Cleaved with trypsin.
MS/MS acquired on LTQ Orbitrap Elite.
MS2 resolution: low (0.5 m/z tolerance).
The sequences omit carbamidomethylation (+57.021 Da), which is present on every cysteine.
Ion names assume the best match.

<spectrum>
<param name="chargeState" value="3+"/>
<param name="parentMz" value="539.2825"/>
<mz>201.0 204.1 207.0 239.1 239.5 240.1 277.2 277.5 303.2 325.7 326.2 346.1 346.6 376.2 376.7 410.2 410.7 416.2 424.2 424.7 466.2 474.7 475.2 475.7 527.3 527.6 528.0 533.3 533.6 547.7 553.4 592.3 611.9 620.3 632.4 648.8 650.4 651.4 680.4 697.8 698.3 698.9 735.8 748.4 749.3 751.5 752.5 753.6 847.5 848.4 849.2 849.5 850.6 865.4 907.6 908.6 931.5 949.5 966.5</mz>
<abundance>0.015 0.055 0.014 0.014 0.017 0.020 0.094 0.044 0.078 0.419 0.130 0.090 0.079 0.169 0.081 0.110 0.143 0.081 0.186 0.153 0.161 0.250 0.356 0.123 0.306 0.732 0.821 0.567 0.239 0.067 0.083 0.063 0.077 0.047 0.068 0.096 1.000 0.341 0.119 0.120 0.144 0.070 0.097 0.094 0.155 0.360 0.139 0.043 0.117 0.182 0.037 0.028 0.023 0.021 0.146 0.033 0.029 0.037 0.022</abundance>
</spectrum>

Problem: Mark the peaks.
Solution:
m/z 204.1: y2
m/z 303.2: y3
m/z 416.2: y4
m/z 553.4: y5
m/z 277.2: y5^2
m/z 650.4: y6
m/z 325.7: y6^2
m/z 751.5: y7
m/z 376.7: y7^2
m/z 907.6: y9
m/z 547.7: y10^2
m/z 611.9: y11^2
m/z 680.4: y12^2
m/z 865.4: b7
m/z 966.5: b8
m/z 632.4: y6-18
m/z 748.4: b6-18
m/z 749.3: b6-17
m/z 847.5: b7-18
m/z 424.2: b7-18^2
m/z 949.5: b8-17
m/z 533.3: precursor-18^3
m/z 651.4: y6 M+1
m/z 752.5: y7 M+1
m/z 908.6: y9 M+1

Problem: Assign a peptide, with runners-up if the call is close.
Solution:
- QQHEWGVTPHLVGK (0.99)